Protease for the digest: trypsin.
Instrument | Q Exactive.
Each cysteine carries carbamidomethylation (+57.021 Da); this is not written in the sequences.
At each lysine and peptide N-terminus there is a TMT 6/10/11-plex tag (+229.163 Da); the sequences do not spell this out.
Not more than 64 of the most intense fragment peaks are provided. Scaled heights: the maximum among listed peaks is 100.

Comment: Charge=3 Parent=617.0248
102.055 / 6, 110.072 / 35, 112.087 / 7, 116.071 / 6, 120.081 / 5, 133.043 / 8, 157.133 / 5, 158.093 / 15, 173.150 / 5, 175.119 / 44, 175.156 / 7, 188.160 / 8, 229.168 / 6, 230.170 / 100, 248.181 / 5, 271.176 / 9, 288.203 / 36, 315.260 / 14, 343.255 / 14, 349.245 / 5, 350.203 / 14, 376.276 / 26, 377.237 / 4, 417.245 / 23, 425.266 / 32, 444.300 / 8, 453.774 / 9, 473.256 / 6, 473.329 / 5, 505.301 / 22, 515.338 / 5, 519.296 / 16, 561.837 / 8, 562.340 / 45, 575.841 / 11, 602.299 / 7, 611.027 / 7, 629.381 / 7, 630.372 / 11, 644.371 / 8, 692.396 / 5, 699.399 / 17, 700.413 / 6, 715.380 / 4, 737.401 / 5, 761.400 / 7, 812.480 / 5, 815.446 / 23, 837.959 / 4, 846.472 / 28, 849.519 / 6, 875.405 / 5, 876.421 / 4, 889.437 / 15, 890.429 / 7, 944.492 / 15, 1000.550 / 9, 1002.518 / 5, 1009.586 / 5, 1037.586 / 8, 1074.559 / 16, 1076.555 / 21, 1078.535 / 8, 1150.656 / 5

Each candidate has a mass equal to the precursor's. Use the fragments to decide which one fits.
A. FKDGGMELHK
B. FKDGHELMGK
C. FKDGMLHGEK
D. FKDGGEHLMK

It's C: FKDGMLHGEK.

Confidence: 99%
Identified fragments:
* 102.055 = imm(E)
* 110.072 = imm(H)
* 120.081 = imm(F)
* 230.170 = tag ion
* 349.245 = a1
* 350.203 = y4²⁺
* 376.276 = y1
* 377.237 = b1
* 425.266 = b3²⁺
* 453.774 = b4²⁺
* 519.296 = b5²⁺
* 562.340 = y3
* 575.841 = b6²⁺
* 611.027 = prec-H2O³⁺
* 644.371 = b7²⁺
* 699.399 = y4
* 737.401 = b9²⁺
* 812.480 = y5
* 849.519 = b3
* 1000.550 = y7
* 1009.586 = a5
* 1037.586 = b5
* 1150.656 = b6
Probably co-isolated: ITANADELR, charge 2, m/z 616.35; its peaks: y1 175.119, y2 288.203, y3 417.245, b2 444.300, b3 515.338, b4 629.381, b6 815.446, y8 889.437, b7 944.492